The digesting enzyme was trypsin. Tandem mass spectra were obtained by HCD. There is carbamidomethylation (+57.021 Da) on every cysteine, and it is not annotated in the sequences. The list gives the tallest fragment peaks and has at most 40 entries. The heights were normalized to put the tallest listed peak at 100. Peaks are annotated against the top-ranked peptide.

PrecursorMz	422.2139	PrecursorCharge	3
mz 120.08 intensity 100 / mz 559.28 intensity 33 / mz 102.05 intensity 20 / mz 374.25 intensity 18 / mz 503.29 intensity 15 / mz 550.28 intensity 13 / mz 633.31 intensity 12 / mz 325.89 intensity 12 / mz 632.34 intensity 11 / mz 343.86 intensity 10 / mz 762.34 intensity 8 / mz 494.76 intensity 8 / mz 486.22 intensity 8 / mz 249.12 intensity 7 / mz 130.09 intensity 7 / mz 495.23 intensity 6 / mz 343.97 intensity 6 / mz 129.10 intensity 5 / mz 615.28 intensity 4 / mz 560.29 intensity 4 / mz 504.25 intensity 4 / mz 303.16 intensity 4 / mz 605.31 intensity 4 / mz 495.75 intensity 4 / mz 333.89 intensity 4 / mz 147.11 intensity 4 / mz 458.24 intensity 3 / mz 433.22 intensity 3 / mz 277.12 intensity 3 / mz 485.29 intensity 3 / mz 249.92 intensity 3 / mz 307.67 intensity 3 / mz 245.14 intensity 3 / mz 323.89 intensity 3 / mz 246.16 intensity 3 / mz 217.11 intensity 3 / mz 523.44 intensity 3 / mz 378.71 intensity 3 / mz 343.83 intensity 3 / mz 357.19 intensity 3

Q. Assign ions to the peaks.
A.
| m/z | ion |
|---|---|
| 147.11 | y1 |
| 374.25 | y3 |
| 503.29 | y4 |
| 632.34 | y5 |
| 494.76 | y8++ |
| 559.28 | y9++ |
| 277.12 | b2 |
| 433.22 | b3 |
| 217.11 | b3++ |
| 504.25 | b4 |
| 762.34 | b6 |
| 129.10 | y1-H2O |
| 130.09 | y1-NH3 |
| 485.29 | y4-H2O |
| 307.67 | y5-H2O++ |
| 550.28 | y9-H2O++ |
| 615.28 | b5-H2O |
| 249.12 | a2 |
| 357.19 | internal-ERA |
| 102.05 | immonium E |
| 120.08 | immonium F |

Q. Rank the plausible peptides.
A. FERAEEEARK
P(correct): 99%

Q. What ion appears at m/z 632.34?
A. The identity of the m/z 632.34 peak is y5: the last 5 residues (EEARK), charge 1+.

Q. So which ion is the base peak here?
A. m/z 120.08 is immonium F: the immonium ion of phenylalanine.